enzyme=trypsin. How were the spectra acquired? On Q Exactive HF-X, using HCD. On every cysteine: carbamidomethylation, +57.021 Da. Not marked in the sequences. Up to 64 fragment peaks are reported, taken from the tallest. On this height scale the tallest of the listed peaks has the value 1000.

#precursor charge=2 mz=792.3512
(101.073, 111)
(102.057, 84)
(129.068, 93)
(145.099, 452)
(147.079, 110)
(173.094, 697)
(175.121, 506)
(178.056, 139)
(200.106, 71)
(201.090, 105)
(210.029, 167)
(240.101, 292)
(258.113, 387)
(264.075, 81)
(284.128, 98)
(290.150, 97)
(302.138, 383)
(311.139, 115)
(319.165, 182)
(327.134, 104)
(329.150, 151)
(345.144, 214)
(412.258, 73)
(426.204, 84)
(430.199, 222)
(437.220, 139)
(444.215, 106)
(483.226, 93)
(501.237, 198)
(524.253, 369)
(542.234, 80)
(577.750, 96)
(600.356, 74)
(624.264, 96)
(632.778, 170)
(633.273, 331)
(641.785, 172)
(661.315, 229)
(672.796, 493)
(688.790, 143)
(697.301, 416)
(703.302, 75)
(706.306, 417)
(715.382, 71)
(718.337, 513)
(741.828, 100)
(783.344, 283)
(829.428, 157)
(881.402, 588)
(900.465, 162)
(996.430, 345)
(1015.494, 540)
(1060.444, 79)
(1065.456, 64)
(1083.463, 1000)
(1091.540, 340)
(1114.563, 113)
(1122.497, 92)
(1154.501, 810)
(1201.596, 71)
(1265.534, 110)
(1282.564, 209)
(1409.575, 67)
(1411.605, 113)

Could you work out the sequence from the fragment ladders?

Given a precursor m/z of 792.3512 and a charge of 2+, the neutral mass equals 1582.688 Da.

y ions in order from the C-terminus, measured from water plus a proton (19.018):
y1 175.121: +156.103 = R
y2 290.150: +115.029 = D
y3 437.220: +147.070 = F
y4 524.253: +87.033 = S
y5 661.315: +137.062 = H
y6 718.337: +57.022 = G
y7 881.402: +163.065 = Y
y8 996.430: +115.028 = D
y9 1083.463: +87.033 = S
y10 1154.501: +71.038 = A
y11 1282.564: +128.063 = Q
y12 1411.605: +129.041 = E
Gap from the last y ion to MH+: 172.09 = maybe A + T; order not shown

The b-ion series, read from the N-terminus, with a start of 1.007 (one proton):
b2 173.094: +172.087 = maybe A + T; order not shown
b3 302.138: +129.044 = E
b4 430.199: +128.061 = Q
b5 501.237: +71.038 = A
b7 703.302: +202.065 = maybe A + M, or D + S; order not shown
b? 1060.444: +357.142 = a gap, left open
b? 1409.575: +349.131 = maybe W + Y; order not shown
Last b ion to MH+ minus water: 156.11 = R

Reading, N- to C-terminus: <gap 172.087>EQASDYGHSFDR (unresolved stretches are given as masses).

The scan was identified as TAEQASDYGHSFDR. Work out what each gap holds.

172.087: TA, 172.085 by calculation
The peptide's calculated mass is 1582.665 Da.

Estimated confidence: 99%
Peaks accounted for: immonium Q (101.073) | immonium E (102.057) | a2+ (145.099) | b2+ (173.094) | y1+ (175.121) | internal QA (200.106) | internal AE (201.090) | internal EQ-H2O (240.101) | internal EQ (258.113) | b3-H2O+ (284.128) | y2+ (290.150) | b3+ (302.138) | internal AEQ-H2O (311.139) | internal AEQ (329.150) | b4+ (430.199) | y3+ (437.220) | b5-H2O+ (483.226) | b5+ (501.237) | y4+ (524.253) | y9++ (542.234) | y10++ (577.750) | y11-H2O++ (632.778) | y11-NH3++ (633.273) | y11++ (641.785) | y5+ (661.315) | y12-H2O++ (697.301) | b7+ (703.302) | y12++ (706.306) | y6+ (718.337) | y13++ (741.828) | precursor-H2O++ (783.344) | y7+ (881.402) | y8+ (996.430) | b10+ (1060.444) | y9-H2O+ (1065.456) | y9+ (1083.463) | y10+ (1154.501) | y11-NH3+ (1265.534) | y11+ (1282.564) | b13+ (1409.575) | y12+ (1411.605)